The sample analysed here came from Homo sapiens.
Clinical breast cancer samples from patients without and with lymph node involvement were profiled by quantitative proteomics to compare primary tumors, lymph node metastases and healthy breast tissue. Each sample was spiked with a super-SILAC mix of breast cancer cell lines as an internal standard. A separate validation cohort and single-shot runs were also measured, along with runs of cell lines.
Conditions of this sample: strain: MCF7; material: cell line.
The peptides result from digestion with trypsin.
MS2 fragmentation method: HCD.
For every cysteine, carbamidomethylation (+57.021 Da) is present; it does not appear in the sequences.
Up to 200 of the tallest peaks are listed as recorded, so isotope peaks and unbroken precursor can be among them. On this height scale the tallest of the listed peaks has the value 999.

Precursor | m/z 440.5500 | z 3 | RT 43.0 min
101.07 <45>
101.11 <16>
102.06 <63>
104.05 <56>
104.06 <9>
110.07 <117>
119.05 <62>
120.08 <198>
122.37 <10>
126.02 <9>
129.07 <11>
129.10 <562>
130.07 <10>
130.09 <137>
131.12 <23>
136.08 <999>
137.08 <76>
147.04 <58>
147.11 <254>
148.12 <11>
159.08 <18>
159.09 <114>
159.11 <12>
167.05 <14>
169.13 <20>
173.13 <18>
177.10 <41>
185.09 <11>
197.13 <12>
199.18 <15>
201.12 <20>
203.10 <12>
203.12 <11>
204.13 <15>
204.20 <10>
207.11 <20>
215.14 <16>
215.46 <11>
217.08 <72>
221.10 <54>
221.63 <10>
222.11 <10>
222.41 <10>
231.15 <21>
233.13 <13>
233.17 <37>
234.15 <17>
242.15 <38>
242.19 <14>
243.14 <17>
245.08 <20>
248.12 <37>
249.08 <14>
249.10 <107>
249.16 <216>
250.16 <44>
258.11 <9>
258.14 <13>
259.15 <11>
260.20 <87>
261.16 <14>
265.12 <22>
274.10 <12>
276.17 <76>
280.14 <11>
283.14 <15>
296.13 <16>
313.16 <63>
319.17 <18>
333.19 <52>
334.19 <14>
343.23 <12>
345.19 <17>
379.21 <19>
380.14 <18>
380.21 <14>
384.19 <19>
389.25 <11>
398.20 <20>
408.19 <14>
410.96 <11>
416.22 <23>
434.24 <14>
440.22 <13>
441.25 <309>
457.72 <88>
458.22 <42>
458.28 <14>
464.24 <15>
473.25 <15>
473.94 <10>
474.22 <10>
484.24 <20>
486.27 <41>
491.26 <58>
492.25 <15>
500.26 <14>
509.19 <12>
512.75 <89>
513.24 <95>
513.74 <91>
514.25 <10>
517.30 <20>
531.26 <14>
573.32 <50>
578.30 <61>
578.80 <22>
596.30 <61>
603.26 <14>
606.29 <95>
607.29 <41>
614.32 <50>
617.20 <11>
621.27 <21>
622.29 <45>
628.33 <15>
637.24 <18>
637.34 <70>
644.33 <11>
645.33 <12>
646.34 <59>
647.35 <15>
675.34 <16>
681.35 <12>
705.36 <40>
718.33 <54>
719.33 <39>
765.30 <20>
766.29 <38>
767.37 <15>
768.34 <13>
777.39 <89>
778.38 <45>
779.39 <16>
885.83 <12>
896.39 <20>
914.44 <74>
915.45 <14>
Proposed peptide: YIQ(deam)HMEQELK 0.65; else YIQHMEQELK as its M+1 isotope 0.35
A deamidated peptide is hard to tell from a heavier isotope of the unmodified one.
Source protein: E3 ubiquitin-protein ligase RNF25 (RNF25, Q96BH1)
Observed mass: 1318.628 Da
Annotation for the leading candidate:
  101.07 Imm-Q
  101.11 Imm-K
  102.06 Imm-E
  104.05 Imm-M
  110.07 Imm-H
  129.10 y1-H2O
  130.09 y1-NH3
  136.08 Imm-Y
  137.08 Imm-Y M+1
  147.11 y1
  148.12 y1 M+1
  242.19 y2-H2O
  249.16 a2
  250.16 a2 M+1
  258.11 internal EQ
  260.20 y2
  457.72 y7++
  458.22 y7++ M+1
  500.26 y4-NH3
  513.24 y8-H2O++
  517.30 y4
  628.33 y5-H2O
  646.34 y5
  777.39 y6
  914.44 y7